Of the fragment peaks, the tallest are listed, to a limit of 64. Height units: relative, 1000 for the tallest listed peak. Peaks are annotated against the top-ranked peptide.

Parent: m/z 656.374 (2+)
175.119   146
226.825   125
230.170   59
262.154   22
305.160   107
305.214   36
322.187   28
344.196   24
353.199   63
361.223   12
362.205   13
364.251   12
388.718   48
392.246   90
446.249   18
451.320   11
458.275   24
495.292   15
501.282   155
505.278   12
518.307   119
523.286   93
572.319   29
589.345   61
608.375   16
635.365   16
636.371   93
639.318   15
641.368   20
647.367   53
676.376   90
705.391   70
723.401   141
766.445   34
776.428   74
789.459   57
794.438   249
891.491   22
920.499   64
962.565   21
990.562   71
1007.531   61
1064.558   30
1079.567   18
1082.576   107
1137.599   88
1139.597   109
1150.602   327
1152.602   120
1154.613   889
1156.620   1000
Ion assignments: y1+ at 175.12, y2-NH3+ at 305.16, intact tag at 305.21, y2+ at 322.19, internal-PVF at 344.20, a1+ at 364.25, b1+ at 392.25, a2+ at 495.29, y4-NH3+ at 501.28, b2-H2O+ at 505.28, y4+ at 518.31, b2+ at 523.29, y5-NH3+ at 572.32, y5+ at 589.35, a3+ at 608.38, b3+ at 636.37, prec-H2O++ at 647.37, y6+ at 676.38, b4-H2O+ at 705.39, b4+ at 723.40, a5+ at 766.45, b5-H2O+ at 776.43, y7+ at 789.46, b5+ at 794.44, b6+ at 891.49, y8+ at 920.50, a7+ at 962.57, b7+ at 990.56
Matches: {"(tmtpro)-SMISAPVFR": "99%"}
Mods: a TMTpro tag on the N-terminus
Molecular formula: C53[13C]7H99N13[15N]2O15S
Monoisotopic mass: 1310.7341 Da
Intensity explained: 38%
Bond coverage: 8 of 8

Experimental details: Protease for the digest: trypsin. Instrument: Orbitrap Fusion Lumos.